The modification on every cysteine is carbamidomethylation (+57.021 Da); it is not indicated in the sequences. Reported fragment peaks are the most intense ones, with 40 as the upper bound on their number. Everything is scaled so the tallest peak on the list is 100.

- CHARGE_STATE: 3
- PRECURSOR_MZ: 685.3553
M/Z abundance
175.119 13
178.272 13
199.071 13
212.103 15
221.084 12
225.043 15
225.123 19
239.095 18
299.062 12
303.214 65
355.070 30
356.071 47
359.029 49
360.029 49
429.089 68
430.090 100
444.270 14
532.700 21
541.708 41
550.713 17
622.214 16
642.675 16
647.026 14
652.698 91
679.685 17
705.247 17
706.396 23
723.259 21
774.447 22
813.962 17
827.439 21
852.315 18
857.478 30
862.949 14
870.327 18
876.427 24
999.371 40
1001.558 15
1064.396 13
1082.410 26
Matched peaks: nothing assigned
Sequences that fit: unassigned
Precursor neutral mass: 2053.044 Da

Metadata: Species listed for the study: Saccharomyces cerevisiae and Homo sapiens. Sample conditions: extract: phosphopeptides (Fe(III)-IMAC enrichment). Spectra were acquired on Orbitrap Fusion Lumos.